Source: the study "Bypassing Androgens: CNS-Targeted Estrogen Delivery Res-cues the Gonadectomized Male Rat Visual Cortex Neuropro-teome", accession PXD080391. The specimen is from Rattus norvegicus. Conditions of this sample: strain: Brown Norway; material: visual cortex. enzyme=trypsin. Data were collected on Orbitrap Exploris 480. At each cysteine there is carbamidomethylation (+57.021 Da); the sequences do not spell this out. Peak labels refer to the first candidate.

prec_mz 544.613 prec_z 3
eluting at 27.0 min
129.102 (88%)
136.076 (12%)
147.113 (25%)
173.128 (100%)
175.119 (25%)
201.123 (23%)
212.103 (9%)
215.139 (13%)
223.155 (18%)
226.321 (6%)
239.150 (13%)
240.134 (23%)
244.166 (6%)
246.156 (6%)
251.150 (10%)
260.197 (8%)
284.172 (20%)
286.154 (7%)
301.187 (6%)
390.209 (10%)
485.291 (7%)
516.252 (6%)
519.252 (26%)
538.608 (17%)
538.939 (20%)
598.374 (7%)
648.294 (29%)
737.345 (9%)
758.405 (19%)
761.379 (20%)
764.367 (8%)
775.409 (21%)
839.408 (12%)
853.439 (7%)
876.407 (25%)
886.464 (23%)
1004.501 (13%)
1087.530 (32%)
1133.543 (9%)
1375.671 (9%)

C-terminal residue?
R, arginine.

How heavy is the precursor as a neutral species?
The calculation (m/z − 1.00728) × 3 returns 1630.817 Da.

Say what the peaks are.
m/z 175.119: y1 +R
m/z 390.209: y3 +QS
m/z 519.252: y4 +E
m/z 648.294: y5 +E
m/z 761.379: y6 +L
m/z 876.407: y7 +D
m/z 1004.501: y8 +K
m/z 1133.543: y9 +E
m/z 1375.671: y11 +EI
m/z 239.150: b2-H2O
m/z 240.134: b2-NH3
m/z 853.439: b7-H2O
m/z 538.608: prec-H2O³⁺
m/z 538.939: prec-NH3³⁺

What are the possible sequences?
QKEIEKDLEEQSR (99%)

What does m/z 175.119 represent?
The ion at m/z 175.119 is y1, corresponding to the last residue (R), charge 1+.